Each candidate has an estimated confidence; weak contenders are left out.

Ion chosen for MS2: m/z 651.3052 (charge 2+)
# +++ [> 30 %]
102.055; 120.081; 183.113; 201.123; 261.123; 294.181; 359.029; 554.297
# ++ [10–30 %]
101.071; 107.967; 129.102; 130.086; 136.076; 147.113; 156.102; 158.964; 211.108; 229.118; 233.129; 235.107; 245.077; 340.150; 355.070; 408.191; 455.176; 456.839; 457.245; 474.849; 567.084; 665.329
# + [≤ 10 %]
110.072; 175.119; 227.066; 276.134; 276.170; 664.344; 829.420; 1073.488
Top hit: EVEDFQPYFK, 0.99
Mods: none
Calculated monoisotopic mass: 1300.5976 Da
Precursor mass error: -1.3 ppm
Stretches of unproven order: E1-V2, E3-D4, F5-Q6
Matched peaks: 101.071 imm(Q); 102.055 a1; 120.081 imm(F); 129.102 y1-18; 130.086 y1-17; 136.076 imm(Y); 147.113 y1; 201.123 a2; 211.108 b2-18; 227.066 int(ED-18); 229.118 b2; 233.129 int(PY-28); 245.077 int(ED); 261.123 int(PY); 276.134 int(FQ); 276.170 y2-18; 294.181 y2; 340.150 b3-18; 408.191 int(PYF); 455.176 b4-18; 457.245 y3; 554.297 y4; 665.329 y5-17; 829.420 y6; 1073.488 y8

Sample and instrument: Sample species: Rattus norvegicus. Scent marks, urine or clitoral gland extracts diluted in 25 mM ammonium bicarbonate, in-solution trypsin digestion; nanoLC C18 (50 cm) 3-40% acetonitrile gradient, Q Exactive or Q Exactive HF, DDA top-10 HCD, label-free quantification. The sample: method: nanoLC-MS/MS, data-dependent acquisition, label-free. Protein cleavage by trypsin.